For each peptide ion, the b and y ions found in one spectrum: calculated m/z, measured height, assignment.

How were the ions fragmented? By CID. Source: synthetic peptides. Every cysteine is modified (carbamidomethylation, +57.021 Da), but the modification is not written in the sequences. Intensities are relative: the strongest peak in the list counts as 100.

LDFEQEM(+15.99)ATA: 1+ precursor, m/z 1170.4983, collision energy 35
(505.229 1) b4
(538.218 3) y5
(633.288 5) b5
(666.276 6) y6
(762.330 14) b6
(795.319 2) y7
(909.366 34) b7
(942.387 9) y8
(980.403 81) b8
(1081.451 100) b9

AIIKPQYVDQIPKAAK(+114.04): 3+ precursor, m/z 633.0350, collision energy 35
(185.128 4) b2
(213.657 2) b4²⁺
(261.156 38) y1
(262.184 8) b5²⁺
(298.213 10) b3
(314.692 16) y5²⁺
(332.193 30) y2
(371.235 6) y6²⁺
(403.230 43) y3
(407.745 10) b7²⁺
(426.307 19) b4
(435.264 5) y7²⁺
(457.279 14) b8²⁺
(492.777 9) y8²⁺
(514.792 37) b9²⁺
(523.360 24) b5
(531.325 12) y4
(542.311 6) y9²⁺
(578.822 100) b10²⁺
(623.843 46) y10²⁺
(628.378 51) y5
(651.419 9) b6
(683.890 3) b12²⁺
(736.399 10) y12²⁺
(741.462 26) y6
(747.938 3) b13²⁺
(783.456 12) b14²⁺
(800.446 11) y13²⁺
(814.482 30) b7
(818.975 60) b15²⁺
(856.988 22) y14²⁺
(869.520 9) y7
(913.551 34) b8
(984.547 18) y8
(1028.578 22) b9
(1156.636 38) b10
(1269.720 10) b11

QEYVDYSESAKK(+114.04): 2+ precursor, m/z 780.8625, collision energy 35
(258.108 4) b2
(261.156 13) y1
(389.251 14) y2
(421.172 9) b3
(460.288 9) y3
(520.240 4) b4
(521.246 2) y8²⁺
(547.320 25) y4
(570.780 7) y9²⁺
(635.267 7) b5
(652.312 8) y10²⁺
(676.362 18) y5
(716.833 2) y11²⁺
(763.394 100) y6
(798.330 3) b6
(885.362 2) b7
(926.458 45) y7
(1014.405 3) b8
(1041.485 60) y8
(1140.553 12) y9
(1172.474 3) b10
(1300.569 6) b11
(1303.616 13) y10

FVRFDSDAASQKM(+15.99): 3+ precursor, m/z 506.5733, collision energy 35
(166.053 8) y1
(211.607 1) y3²⁺
(247.144 5) b2
(255.123 17) y4²⁺
(275.660 1) b4²⁺
(290.642 31) y5²⁺
(294.148 31) y2
(326.160 14) y6²⁺
(333.174 4) b5²⁺
(376.690 8) b6²⁺
(383.674 5) y7²⁺
(403.245 5) b3
(422.207 38) y3
(427.190 5) y8²⁺
(434.203 31) b7²⁺
(469.722 100) b8²⁺
(484.703 5) y9²⁺
(509.239 5) y4
(548.757 37) b10²⁺
(550.314 5) b4
(558.237 1) y10²⁺
(580.276 81) y5
(612.786 9) b11²⁺
(636.288 10) y11²⁺
(651.313 12) y6
(665.341 13) b5
(676.833 50) b12²⁺
(685.822 2) y12²⁺
(752.373 8) b6
(766.340 2) y7
(867.400 31) b7
(938.437 28) b8
(1009.474 9) b9
(1224.564 3) b11

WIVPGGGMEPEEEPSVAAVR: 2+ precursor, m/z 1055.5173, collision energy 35
(699.415 5) y7
(798.397 1) b8
(828.457 2) y8
(856.401 100) y17²⁺
(905.936 20) y18²⁺
(927.439 5) b9
(1183.595 13) y11
(1312.638 2) y12
(1411.620 2) b13
(1711.796 8) y17

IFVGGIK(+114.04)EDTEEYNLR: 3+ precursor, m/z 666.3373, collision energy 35
(201.627 2) y3²⁺
(261.160 31) b2
(288.203 2) y2
(347.680 1) y5²⁺
(360.228 8) b3
(402.246 7) y3
(412.201 3) y6²⁺
(415.250 2) b7²⁺
(417.250 4) b4
(462.725 3) y7²⁺
(474.271 4) b5
(520.238 3) y8²⁺
(537.285 16) b9²⁺
(565.309 16) y4
(584.759 17) y9²⁺
(587.355 11) b6
(652.330 8) b11²⁺
(694.352 15) y5
(705.828 26) y10²⁺
(716.851 10) b12²⁺
(762.370 6) y11²⁺
(790.881 27) y12²⁺
(798.383 6) b13²⁺
(819.392 66) y13²⁺
(823.394 13) y6
(829.493 5) b7
(855.404 3) b14²⁺
(868.926 100) y14²⁺
(911.947 3) b15²⁺
(924.442 3) y7
(942.460 19) y15²⁺
(958.536 2) b8
(1039.469 3) y8
(1073.563 6) b9
(1168.512 3) y9
(1174.610 1) b10